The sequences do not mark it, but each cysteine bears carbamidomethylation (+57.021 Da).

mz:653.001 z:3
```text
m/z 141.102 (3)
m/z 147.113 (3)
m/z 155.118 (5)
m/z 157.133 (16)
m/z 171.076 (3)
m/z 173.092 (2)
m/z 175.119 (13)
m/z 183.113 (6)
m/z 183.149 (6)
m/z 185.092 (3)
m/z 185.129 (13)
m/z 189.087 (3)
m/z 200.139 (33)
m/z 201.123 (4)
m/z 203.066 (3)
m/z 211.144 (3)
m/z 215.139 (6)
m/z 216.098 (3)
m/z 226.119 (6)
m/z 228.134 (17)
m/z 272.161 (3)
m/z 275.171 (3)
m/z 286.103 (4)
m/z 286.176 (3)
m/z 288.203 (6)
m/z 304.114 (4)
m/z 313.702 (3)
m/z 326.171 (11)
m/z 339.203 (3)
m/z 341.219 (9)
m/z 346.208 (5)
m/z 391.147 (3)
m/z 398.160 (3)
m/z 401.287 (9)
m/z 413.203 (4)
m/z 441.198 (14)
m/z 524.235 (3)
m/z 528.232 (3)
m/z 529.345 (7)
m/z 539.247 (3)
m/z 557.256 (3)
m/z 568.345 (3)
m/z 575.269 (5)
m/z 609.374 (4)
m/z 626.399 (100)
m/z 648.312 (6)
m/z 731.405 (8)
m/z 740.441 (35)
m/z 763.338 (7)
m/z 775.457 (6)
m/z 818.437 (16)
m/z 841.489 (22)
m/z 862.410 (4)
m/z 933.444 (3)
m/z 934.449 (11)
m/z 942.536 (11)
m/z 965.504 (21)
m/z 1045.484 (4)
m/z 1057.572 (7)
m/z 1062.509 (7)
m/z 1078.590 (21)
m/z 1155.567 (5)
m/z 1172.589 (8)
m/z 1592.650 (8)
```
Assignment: LASTDSPLDDTTNPQLIR, probability 0.99
Modified residues: none; Molecular formula: C82H137N23O32; Calculated monoisotopic mass: 1955.9800 Da; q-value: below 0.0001; Observed mass: 1955.981 Da
Labelled peaks:
626.399 y(5)
740.441 y(6)
841.489 y(7)
157.133 a(2)
441.198 int(PLDD)
185.129 b(2)
175.119 y(1)
942.536 y(8)
326.171 int(PLD)
401.287 y(3)
1172.589 y(10)
529.345 y(4)
1057.572 y(9)
226.119 int(PQ)
183.149 int(PL-CO)
288.203 y(2)
1155.567 y(10)-NH3
575.269 b(6)
286.103 int(STD-H2O)
609.374 y(5)-NH3
413.203 int(DSPL)
304.114 int(STD)
203.066 int(DS)
339.203 int(PQL)
171.076 int(ST-H2O)
557.256 b(6)-H2O
313.702 y(5)++
185.092 int(SP)
211.144 int(PL)
272.161 b(3)
391.147 int(STDS)
189.087 int(ST)
216.098 int(TN)
Looks chimeric with: NILFSGTNIAAGK, 2+, precursor 653.36. Ions: y(1) 147.113, b(2) 228.134, y(3) 275.171, b(3) 341.219, y(4) 346.208, y(8) 731.405, y(9) 818.437, y(10) 965.504, y(11) 1078.590

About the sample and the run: Species of origin: Schistosoma mansoni. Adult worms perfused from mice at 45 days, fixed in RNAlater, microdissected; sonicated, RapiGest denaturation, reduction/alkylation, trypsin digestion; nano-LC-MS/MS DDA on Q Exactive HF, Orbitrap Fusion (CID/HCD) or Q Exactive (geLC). Conditions of this sample: material: esophageal fragment; time: adult, 45 days after mouse infection. The protease here was trypsin.